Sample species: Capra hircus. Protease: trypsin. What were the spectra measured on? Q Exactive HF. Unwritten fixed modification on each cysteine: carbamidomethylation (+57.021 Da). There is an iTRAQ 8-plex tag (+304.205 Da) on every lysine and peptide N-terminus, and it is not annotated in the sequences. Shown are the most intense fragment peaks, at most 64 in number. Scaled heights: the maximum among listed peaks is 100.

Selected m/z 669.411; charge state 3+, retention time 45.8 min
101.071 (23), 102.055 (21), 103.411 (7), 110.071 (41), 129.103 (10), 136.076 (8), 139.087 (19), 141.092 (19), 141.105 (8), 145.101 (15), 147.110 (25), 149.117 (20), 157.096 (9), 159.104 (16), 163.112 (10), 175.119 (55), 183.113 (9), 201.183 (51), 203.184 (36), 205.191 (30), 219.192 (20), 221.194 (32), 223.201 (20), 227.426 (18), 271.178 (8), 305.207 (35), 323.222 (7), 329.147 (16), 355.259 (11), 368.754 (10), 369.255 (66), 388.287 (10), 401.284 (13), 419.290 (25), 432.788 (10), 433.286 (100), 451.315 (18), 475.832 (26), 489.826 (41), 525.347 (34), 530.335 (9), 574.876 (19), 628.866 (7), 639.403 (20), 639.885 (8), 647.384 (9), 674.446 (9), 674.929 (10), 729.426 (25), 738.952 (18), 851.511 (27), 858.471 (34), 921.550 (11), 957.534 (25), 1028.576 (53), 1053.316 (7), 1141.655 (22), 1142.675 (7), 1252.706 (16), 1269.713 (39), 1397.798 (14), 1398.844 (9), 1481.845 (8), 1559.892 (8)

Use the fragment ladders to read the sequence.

Charge 3+ and m/z 669.411 put the neutral mass of the precursor at 2005.211 Da.

y series, C-terminal end first, starting from the mass of water plus a proton (19.018):
y1 175.119: +156.101 = R
y3 401.284: +226.165 = a gap consistent with L/I + L/I
y4 530.335: +129.051 = E
y6 729.426: +199.091 = perhaps A + Q (order unknown)
y7 858.471: +129.045 = E
y8 957.534: +99.063 = V
y9 1028.576: +71.042 = A
y10 1141.655: +113.079 = L/I
y11 1269.713: +128.058 = Q
From: last y ion; to: whole peptide (MH+); difference: 736.51 = K(+304.21) with the terminal +304.21

So far the sequence reads KQLAVE[199.091 Da]E[226.165 Da]R, with masses in place of the unread parts. I and L are not distinguished.

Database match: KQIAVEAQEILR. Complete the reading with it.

199.091 = AQ (calculated 199.096)
226.165 = IL (calculated 226.168)
The peptide's calculated mass is 2005.215 Da.

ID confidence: 0.99
Ions assigned:
175.119 y1
401.284 y3
530.335 y4
729.426 y6
858.471 y7
957.534 y8
1028.576 y9
1141.655 y10
1269.713 y11
369.255 b1^2+
433.286 b2^2+
489.826 b3^2+
525.347 b4^2+
574.876 b5^2+
639.403 b6^2+
674.929 b7^2+
738.952 b8^2+
271.178 y2-NH3
1252.706 y11-NH3
851.511 b10-NH3^2+
329.147 internal EAQ
101.071 immonium Q
102.055 immonium E